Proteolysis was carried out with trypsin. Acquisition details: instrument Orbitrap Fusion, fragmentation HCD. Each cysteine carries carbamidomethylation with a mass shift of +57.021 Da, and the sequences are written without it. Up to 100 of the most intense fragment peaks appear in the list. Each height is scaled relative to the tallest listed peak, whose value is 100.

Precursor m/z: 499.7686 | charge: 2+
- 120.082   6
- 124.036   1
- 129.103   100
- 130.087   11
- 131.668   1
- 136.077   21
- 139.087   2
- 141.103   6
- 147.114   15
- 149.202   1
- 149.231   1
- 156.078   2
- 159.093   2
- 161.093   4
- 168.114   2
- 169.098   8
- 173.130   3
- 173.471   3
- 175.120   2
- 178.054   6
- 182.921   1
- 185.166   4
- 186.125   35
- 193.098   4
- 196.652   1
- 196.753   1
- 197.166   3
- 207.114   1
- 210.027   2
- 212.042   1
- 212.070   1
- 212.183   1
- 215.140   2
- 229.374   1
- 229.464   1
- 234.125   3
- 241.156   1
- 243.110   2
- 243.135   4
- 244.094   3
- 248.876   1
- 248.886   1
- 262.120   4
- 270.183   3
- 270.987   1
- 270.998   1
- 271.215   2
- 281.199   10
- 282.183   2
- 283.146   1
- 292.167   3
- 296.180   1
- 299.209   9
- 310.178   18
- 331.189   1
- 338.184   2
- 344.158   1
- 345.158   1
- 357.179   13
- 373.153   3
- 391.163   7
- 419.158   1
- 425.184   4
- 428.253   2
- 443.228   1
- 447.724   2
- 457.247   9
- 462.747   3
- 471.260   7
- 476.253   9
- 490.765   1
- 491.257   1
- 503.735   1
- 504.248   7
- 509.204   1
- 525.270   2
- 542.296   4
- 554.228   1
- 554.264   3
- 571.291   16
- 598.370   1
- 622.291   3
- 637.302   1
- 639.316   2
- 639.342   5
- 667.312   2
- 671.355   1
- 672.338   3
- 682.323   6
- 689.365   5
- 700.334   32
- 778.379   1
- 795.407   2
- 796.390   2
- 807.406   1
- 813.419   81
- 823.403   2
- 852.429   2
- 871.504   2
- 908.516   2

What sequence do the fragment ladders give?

For precursor m/z 499.7686 and charge 2+: neutral mass 997.523 Da.

y ladder, read from the C-terminal end, beginning with water plus a proton (19.018):
y1 147.114: +128.096 = K
y2 310.178: +163.064 = Y
y3 457.247: +147.069 = F
y4 571.291: +114.044 = N
y5 700.334: +129.043 = E
y6 813.419: +113.085 = L/I
Step from the last y ion to MH+: 185.11 = a gap, perhaps G + K

b-ion ladder, read starting at the N-terminus, from a single proton (1.007):
b2 186.125: +185.118 = a gap, perhaps G + K
b3 299.209: +113.084 = L/I
b4 428.253: +129.044 = E
b5 542.296: +114.043 = N
b6 689.365: +147.069 = F
b7 852.429: +163.064 = Y
End of the b ladder to MH+ - H2O: 128.09 = K

That gives (185.118 Da)LENFYK; these steps do not settle the rest. Read L as L or I.

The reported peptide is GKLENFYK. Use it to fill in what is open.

- GK: calculated 185.116, observed 185.118
Its calculated mass is 997.523 Da, and the precursor gives 997.523.

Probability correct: 99%
Peak identities:
120.082,imm F
129.103,y1-H2O
130.087,y1-NH3
136.077,imm Y
147.114,y1
168.114,b2-H2O
169.098,b2-NH3
186.125,b2
215.140,LE-CO internal
234.125,NF-CO internal
243.135,LE internal
244.094,EN internal
262.120,NF internal
271.215,a3
281.199,b3-H2O
282.183,b3-NH3
292.167,y2-H2O
299.209,b3
310.178,y2
357.179,LEN internal
373.153,ENF-H2O internal
391.163,ENF internal
425.184,NFY internal
428.253,b4
457.247,y3
462.747,y7-NH3^2
471.260,y7^2
490.765,prec-H2O^2
491.257,prec-NH3^2
504.248,LENF internal
525.270,b5-NH3
542.296,b5
554.228,ENFY internal
554.264,y4-NH3
571.291,y4
671.355,b6-H2O
672.338,b6-NH3
682.323,y5-H2O
689.365,b6
700.334,y5
795.407,y6-H2O
796.390,y6-NH3
813.419,y6
852.429,b7